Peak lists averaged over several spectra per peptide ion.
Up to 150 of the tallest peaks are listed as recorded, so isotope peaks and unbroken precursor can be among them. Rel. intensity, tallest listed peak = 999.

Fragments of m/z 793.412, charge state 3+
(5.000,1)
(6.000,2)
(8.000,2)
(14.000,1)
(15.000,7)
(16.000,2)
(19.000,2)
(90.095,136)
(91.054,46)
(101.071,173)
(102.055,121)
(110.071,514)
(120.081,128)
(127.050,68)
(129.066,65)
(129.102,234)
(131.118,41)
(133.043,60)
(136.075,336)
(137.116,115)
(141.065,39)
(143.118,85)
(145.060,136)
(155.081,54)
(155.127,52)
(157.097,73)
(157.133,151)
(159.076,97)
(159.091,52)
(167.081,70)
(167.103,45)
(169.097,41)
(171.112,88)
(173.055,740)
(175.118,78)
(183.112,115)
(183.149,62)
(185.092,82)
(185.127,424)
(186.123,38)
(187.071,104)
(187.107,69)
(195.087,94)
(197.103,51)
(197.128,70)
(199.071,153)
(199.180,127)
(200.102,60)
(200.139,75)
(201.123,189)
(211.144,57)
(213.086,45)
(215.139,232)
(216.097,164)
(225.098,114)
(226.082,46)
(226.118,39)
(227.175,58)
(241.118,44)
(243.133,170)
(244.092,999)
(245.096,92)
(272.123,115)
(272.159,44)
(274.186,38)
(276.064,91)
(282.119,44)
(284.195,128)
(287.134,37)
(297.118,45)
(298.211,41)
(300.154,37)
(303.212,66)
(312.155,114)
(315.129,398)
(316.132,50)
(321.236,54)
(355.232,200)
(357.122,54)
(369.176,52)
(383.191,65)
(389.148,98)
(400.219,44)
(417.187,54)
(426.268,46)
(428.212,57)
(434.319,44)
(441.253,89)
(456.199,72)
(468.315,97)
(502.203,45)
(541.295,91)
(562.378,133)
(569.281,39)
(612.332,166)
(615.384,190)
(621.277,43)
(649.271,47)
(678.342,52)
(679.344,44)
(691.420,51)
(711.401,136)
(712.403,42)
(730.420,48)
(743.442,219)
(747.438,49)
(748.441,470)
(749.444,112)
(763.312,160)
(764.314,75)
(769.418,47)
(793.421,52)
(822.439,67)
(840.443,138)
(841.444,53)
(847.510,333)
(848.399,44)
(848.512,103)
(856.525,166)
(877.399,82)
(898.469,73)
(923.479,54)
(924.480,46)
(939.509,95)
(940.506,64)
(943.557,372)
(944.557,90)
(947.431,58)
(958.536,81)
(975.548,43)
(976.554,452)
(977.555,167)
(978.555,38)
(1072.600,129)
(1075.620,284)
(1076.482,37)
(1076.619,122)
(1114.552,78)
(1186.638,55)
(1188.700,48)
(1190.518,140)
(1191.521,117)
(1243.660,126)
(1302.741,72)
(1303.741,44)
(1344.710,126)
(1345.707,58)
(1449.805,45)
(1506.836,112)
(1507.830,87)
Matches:
- DGAALGYSHGFNIVEVGEQIR(+10.01)K(+8.01) 99%
Modifications: a heavy SILAC label on R21 and a heavy SILAC label on K22; Explained intensity: 56%; Cleavages seen: 17 of 21; Source protein: Ketol-acid reductoisomerase (NADP(+)) (ilvC, P05793); Location: 124-145; Species: Escherichia coli; Stretches of unproven order: D1-G2, G6-H9
Matched peaks:
m/z 244.092: b_3
m/z 173.055: b_2
m/z 110.071: imm H
m/z 748.441: y_6
m/z 976.554: y_8
m/z 185.127: internal AL
m/z 315.129: b_4
m/z 136.075: imm Y
m/z 847.510: y_7
m/z 1075.620: y_9
m/z 129.102: internal VG-CO
m/z 101.071: imm Q
m/z 977.555: y_8 iso1
m/z 216.097: a_3
m/z 157.133: internal AL-CO
m/z 1190.518: b_12
m/z 145.060: a_2
m/z 562.378: y_4
m/z 120.081: imm F
m/z 1076.619: y_9 iso1
m/z 102.055: imm E
m/z 1191.521: b_12 iso1
m/z 137.116: y_1-H2O
m/z 225.098: internal SH
m/z 1506.836: y_13
m/z 749.444: y_6 iso1
m/z 187.071: internal GE
m/z 848.512: y_7 iso1
m/z 159.076: internal GE-CO
m/z 195.087: internal HG
m/z 245.096: b_3 iso1
m/z 171.112: internal LG
m/z 1507.830: y_13 iso1
m/z 143.118: internal LG-CO
m/z 958.536: y_8-H2O
m/z 157.097: internal VG
m/z 1302.741: y_11
m/z 456.199: b_10-H2O²⁺
m/z 129.066: internal GA
m/z 200.102: internal GAA
m/z 428.212: b_5
m/z 321.236: y_2
m/z 155.127: y_1
m/z 793.421: p³⁺
m/z 197.103: internal SH-CO
m/z 691.420: y_5
m/z 316.132: b_4 iso1
m/z 1188.700: y_10
m/z 226.082: b_3-H2O
m/z 297.118: b_4-H2O
m/z 1449.805: y_12
m/z 1303.741: y_11 iso1
m/z 434.319: y_3
m/z 282.119: internal SHG
m/z 400.219: a_5
m/z 978.555: y_8 iso2
m/z 1076.482: b_11
m/z 287.134: a_4

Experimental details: Sample organism: Escherichia coli. Method used for fragmentation: HCD.